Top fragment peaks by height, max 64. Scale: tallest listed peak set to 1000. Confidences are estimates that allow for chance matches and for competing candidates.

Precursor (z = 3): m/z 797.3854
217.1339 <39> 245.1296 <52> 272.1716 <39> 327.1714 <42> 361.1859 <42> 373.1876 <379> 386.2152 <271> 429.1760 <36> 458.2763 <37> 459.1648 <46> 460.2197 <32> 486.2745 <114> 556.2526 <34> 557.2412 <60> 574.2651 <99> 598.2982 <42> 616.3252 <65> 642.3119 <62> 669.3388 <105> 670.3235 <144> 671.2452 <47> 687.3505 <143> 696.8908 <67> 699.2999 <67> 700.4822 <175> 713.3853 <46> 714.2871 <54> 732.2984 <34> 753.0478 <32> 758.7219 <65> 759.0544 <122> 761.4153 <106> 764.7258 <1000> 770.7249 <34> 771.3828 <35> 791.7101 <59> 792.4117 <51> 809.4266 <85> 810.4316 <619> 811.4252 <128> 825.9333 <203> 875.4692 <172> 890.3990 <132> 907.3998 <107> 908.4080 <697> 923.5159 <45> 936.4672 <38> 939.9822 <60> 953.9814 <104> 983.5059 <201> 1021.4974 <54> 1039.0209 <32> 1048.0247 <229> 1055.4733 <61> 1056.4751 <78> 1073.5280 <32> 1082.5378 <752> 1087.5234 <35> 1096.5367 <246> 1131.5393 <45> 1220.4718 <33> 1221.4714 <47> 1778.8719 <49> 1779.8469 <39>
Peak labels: y2 = 272.1716, y3 = 386.2152, y5 = 598.2982, y13^2 = 696.8908, y14^2 = 761.4153, y15^2 = 825.9333, y16^2 = 875.4692, y17^2 = 939.9822, y18^2 = 983.5059, y19^2 = 1048.0247, y20^2 = 1131.5393, y8-NH3 = 936.4672, y19-H2O^2 = 1039.0209, y20-H3PO4^2 = 1082.5378, b3-H3PO4 = 327.1714, b6-H3PO4 = 642.3119, b18-H3PO4^2 = 953.9814, precursor-H3PO4^3 = 764.7258, precursor-NH3^3 = 791.7101
Top candidate: KS[Phospho]ESEVEEAAAIIAQRPDNPR
Posterior probability: 0.95
Competing matches: none
Modifications: phosphorylation on S2; Theoretical neutral mass: 2389.1275 Da; Mass error: +2.9 ppm; Intensity explained: 43%; Bonds covered: 11 of 20; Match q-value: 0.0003; From protein: Drebrin (DBN1, Q16643); Protein positions: 271-291; Observed mass: 2389.134 Da; Order not fixed by the main ion series: A9-R16, P17-D18, P20-R21

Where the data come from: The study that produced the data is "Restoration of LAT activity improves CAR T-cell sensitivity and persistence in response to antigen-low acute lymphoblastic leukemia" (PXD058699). The sample material stems from Homo sapiens. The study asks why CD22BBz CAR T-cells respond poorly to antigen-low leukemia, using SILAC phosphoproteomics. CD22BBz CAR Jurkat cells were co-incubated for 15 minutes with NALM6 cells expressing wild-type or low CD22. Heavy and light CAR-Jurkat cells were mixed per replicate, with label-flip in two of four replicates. The sample: strain: Jurkat (CD22BBz CAR clone) co-incubated with NALM6; material: cells; time: 15 min co-incubation; extract: phosphopeptides (TiO2 and Fe-NTA enrichment); fraction: high pH fraction 6. Cleavage enzyme: trypsin. Measured on Q Exactive HF-X (HCD).